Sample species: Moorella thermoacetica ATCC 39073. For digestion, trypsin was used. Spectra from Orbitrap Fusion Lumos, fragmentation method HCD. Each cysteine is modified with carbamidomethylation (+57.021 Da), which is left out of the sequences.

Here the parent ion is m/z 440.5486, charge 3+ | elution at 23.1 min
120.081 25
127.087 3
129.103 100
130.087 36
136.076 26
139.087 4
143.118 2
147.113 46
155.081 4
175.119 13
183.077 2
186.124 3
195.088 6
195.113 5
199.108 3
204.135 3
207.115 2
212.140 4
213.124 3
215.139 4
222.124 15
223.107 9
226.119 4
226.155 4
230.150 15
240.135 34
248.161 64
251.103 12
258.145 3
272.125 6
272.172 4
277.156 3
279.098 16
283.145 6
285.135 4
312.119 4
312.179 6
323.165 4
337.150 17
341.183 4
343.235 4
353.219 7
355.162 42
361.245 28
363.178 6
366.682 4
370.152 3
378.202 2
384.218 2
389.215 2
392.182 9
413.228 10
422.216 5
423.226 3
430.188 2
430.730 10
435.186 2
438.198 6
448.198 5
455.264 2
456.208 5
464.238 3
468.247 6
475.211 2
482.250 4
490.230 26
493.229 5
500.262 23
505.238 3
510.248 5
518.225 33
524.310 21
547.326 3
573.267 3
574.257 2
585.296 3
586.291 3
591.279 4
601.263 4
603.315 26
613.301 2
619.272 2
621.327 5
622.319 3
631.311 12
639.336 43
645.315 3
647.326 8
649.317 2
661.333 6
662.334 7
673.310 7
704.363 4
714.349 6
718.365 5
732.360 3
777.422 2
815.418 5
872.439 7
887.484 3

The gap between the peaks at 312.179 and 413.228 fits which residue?
The gap amounts to 101.049; the matching residue is threonine (T) at residue mass 101.048.

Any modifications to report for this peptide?
No, there is none to report.

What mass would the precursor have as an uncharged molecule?
1318.624 Da, the result of (m/z minus 1.00728) times 3.

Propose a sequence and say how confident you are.
YFHGPAFSTHR
Match confidence: 99%
Also possible: none in contention

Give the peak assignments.
Y immonium 136.076, F immonium 120.081, y4 500.262, y1 175.119, y3 413.228, y5 647.326, y8 872.439, b6 673.310, y2 312.179, a2 283.145, b3 448.198, y6 718.365, y7 815.418, y4-H2O 482.250, a6 645.315, b10 2+ 573.267, y3 2+ 207.115, b3-H2O 430.188

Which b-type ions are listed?
b3, b6 and b10.